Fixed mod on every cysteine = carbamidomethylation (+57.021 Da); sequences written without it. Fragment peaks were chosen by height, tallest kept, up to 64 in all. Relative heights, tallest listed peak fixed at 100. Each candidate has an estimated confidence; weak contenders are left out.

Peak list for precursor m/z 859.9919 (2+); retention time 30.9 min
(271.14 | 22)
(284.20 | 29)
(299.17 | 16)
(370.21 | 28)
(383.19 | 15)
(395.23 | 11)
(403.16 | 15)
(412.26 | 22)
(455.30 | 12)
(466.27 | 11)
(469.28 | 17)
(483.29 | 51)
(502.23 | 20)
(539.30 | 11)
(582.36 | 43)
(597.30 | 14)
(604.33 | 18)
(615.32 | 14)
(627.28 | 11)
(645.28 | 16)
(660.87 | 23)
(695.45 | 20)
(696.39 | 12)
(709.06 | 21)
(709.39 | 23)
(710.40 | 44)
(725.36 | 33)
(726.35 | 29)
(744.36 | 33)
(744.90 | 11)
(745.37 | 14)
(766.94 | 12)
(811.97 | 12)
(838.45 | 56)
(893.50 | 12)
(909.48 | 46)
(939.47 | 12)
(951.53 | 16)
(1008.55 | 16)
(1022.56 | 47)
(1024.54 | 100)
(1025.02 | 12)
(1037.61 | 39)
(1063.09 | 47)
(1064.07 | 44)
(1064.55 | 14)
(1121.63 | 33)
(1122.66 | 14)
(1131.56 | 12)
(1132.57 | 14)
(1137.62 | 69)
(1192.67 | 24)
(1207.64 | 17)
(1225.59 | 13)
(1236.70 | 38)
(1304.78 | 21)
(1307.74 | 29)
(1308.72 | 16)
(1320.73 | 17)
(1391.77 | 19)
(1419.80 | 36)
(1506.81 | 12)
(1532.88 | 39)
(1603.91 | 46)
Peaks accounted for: 1024.54 = y10+ | 1137.62 = y11+ | 1236.70 = y12+ | 1307.74 = y13+ | 1506.81 = y15+ | 284.20 = b3+ | 412.26 = b4+ | 483.29 = b5+ | 582.36 = b6+ | 695.45 = b7+ | 1037.61 = b10+ | 1304.78 = b13+ | 1419.80 = b14+ | 710.40 = b14++ | 1532.88 = b15+ | 766.94 = b15++ | 1603.91 = b16+ | 709.39 = y14-H2O++ | 395.23 = b4-NH3+ | 466.27 = b5-NH3+ | 455.30 = a5+ | 271.14 = AQA internal | 299.17 = VAQ internal | 370.21 = VAQA internal | 383.19 = PAVD internal
Candidates:
- LVAQAVLGERPAVDLAP, firm
Modifications: none | Calculated mass: 1717.9727 Da | Error: -2.0 ppm | Matched intensity: 49% | Neutral mass: 1717.969 Da | Order not shown by the fragments: L1-V2, G8-R10, P11-V13

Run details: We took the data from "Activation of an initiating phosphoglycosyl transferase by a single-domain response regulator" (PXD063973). The sample was sourced from Myxococcus xanthus DK 1622. Recorded for this sample: strain: DK1622 background; material: cells. The peptides come from proteins digested with trypsin. Which instrument and fragmentation? Orbitrap Exploris 480 and HCD.